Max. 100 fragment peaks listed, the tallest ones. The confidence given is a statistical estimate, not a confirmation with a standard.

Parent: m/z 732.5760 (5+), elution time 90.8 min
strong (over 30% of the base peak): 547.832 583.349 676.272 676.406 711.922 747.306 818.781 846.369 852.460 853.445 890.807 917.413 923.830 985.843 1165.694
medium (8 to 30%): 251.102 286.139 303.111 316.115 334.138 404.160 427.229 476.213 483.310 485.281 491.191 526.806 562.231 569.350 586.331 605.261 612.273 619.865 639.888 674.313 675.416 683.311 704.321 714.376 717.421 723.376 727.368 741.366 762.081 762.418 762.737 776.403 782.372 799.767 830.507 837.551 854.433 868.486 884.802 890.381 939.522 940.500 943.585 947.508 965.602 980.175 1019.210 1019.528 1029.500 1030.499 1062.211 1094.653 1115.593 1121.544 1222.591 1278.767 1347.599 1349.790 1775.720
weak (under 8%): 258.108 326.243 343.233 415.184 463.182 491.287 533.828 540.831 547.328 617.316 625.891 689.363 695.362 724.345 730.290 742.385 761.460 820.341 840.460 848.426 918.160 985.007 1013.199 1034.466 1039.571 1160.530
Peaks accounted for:
| m/z | ion |
|---|---|
| 717.421 | y6 |
| 830.507 | y7 |
| 943.585 | y8 |
| 540.831 | y9^2+ |
| 619.865 | y11^2+ |
| 676.406 | y12^2+ |
| 711.922 | y13^2+ |
| 761.460 | y14^2+ |
| 762.081 | y21^3+ |
| 799.767 | y22^3+ |
| 818.781 | y23^3+ |
| 852.460 | y24^3+ |
| 890.807 | y25^3+ |
| 923.830 | y26^3+ |
| 947.508 | y27^3+ |
| 985.843 | y28^3+ |
| 476.213 | b5 |
| 605.261 | b6 |
| 704.321 | b7 |
| 890.381 | b9 |
| 286.139 | int. VDA |
| 316.115 | int. GEE |
| 334.138 | int. FGE |
| 415.184 | int. GEEV |
| 463.182 | int. FGEE |
| 762.418 | y21^3+ isotope |
Proposed sequence: AAFGEEVDAVDTGISRETSSDVALASHILTALREK [99%]
Modified residues: none; Chemical formula: C156H256N44O57; Theoretical neutral mass: 3657.8486 Da; Precursor mass error: -1.4 ppm; Share of listed intensity explained: 35%; Bonds covered: 18 of 34; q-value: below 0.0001; Protein: DNA fragmentation factor subunit alpha (DFFA, O00273); Protein positions: 214-248; Organism: Homo sapiens

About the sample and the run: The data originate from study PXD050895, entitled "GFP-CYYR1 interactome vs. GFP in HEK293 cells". Taxon: Homo sapiens. The peptides result from digestion with trypsin. How were the spectra acquired? On Q Exactive HF-X, using HCD.